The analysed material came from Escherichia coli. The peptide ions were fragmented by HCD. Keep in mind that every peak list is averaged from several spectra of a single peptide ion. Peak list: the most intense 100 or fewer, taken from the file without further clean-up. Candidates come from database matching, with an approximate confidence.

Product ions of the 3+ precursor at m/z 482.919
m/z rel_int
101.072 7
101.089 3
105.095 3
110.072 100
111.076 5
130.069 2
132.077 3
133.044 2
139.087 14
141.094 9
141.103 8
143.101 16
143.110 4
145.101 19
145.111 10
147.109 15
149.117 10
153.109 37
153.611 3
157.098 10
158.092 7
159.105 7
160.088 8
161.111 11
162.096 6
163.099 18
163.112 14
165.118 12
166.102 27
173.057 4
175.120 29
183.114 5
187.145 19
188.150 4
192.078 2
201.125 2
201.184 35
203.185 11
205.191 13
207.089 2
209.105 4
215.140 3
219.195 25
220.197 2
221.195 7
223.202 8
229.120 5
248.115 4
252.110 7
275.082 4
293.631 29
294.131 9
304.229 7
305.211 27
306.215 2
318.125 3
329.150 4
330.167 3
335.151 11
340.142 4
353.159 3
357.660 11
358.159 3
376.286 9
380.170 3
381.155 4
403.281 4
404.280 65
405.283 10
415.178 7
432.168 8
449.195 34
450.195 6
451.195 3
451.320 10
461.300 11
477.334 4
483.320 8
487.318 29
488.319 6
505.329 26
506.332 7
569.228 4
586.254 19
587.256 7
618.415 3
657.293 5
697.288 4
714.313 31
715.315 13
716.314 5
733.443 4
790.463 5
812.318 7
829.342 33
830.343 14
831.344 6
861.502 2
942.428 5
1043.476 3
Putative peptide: (itraq8)-VTIN(deam)GAHNC(cam)R
Probability: 99%
Molecular formula: C52[13C]7H99N20[15N]O19S | Backbone bonds with an ion: 9 of 9 | Protein: Nucleoid-associated protein YbaB (ybaB, P0A8B5) | Location: 44-53 | Taxon: Escherichia coli
Assignments:
110.072	Imm-H
111.076	Imm-H isotope
133.044	Imm-C(cam)
158.092	y1-NH3
173.057	int. N(deam)G
175.120	y1
187.145	int. TI-CO
188.150	int. TI-CO isotope
201.125	int. IN(deam)-CO
209.105	int. AH
215.140	int. TI
229.120	int. IN(deam)
252.110	int. HN
275.082	int. NC(cam)
293.631	y4(2+)
294.131	y4(2+) isotope
305.211	whole tag
306.215	whole tag isotope
318.125	y2-NH3
329.150	y5(2+)
330.167	int. TIN(deam)
335.151	y2
357.660	y6(2+)
358.159	y6(2+) isotope
376.286	a1
380.170	int. GAHN
381.155	int. N(deam)GAH
404.280	b1
405.283	b1 isotope
415.178	y7(2+)
432.168	y3-NH3
449.195	y3
450.195	y3 isotope
451.195	y3 2nd isotope
477.334	a2
487.318	b2-H2O
488.319	b2-H2O isotope
505.329	b2
506.332	b2 isotope
569.228	y4-NH3
586.254	y4
587.256	y4 isotope
618.415	b3
657.293	y5
697.288	y6-NH3
714.313	y6
715.315	y6 isotope
716.314	y6 2nd isotope
733.443	b4
790.463	b5
812.318	y7-NH3
829.342	y7
830.343	y7 isotope
831.344	y7 2nd isotope
861.502	b6
942.428	y8
1043.476	y9